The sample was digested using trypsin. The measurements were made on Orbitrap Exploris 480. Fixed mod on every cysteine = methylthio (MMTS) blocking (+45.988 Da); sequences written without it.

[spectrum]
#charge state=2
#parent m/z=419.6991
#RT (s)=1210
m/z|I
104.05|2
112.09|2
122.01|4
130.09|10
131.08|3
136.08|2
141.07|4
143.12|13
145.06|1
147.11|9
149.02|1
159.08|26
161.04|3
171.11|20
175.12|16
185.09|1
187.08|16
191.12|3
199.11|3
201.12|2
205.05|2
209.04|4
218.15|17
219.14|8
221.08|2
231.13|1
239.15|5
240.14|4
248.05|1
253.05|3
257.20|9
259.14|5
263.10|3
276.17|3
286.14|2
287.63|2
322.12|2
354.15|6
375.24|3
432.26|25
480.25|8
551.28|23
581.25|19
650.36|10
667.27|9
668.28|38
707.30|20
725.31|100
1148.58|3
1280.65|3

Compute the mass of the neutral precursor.
Applying (m/z − 1.00728) × 2 yields 837.384 Da.

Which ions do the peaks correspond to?
imm(R-NH3): 112.09
a2: 143.12
b2: 171.11
y1: 175.12
int VT: 201.12
b3-H2O: 240.14
y2-NH3: 259.14
y2: 276.17
y7-H2O²⁺: 354.15
y3: 375.24
y4: 432.26
y5: 581.25
y6: 668.28
y7-H2O: 707.30
y7: 725.31

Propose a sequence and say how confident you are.
LGSCGVTR (99%)

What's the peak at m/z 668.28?
The peak at m/z 668.28 is the ion y6, which here means the last 6 residues (SCGVTR), charge 1+.

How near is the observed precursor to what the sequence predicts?
From the calculated m/z, 419.6991, an error of -0.1 ppm follows.